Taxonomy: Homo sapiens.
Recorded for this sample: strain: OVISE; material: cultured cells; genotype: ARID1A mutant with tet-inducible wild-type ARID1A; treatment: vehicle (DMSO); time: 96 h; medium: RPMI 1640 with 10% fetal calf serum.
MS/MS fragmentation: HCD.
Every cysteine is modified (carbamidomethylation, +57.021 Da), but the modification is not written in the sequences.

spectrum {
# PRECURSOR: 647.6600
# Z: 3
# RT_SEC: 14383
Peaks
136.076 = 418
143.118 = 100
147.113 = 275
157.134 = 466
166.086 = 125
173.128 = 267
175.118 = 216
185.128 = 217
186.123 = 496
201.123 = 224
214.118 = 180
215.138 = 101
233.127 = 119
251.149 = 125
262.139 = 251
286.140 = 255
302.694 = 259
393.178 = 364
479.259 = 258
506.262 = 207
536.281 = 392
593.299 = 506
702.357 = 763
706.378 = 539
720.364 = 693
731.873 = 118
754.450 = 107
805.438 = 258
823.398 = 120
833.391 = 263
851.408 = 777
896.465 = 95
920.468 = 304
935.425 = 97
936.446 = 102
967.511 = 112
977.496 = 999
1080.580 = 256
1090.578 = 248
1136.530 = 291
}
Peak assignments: y(9) at 977.50, b(8) at 851.41, b(7)-H2O at 702.36, b(7) at 720.36, y(6) at 706.38, y(5) at 593.30, b(5) at 536.28, y(3) at 393.18, y(8) at 920.47, b(11) at 1136.53, y(1) at 147.11, int LS-CO at 173.13, b(8)-H2O at 833.39, b(4) at 479.26, y(7) at 805.44, int DLG at 286.14, y(2) at 262.14, y(10) at 1090.58, int LS at 201.12, y(4) at 506.26, b(2) at 251.15, y(14) 2+ at 731.87
Call: HIDLGPSMLGDVLSIMDK
How sure: 0.90
Mods: none | Calculated monoisotopic mass: 1939.9747 Da | Error: -8.5 ppm | Backbone bonds with an ion: 14 of 17 | Taxon: Homo sapiens | Neutral mass: 1939.958 Da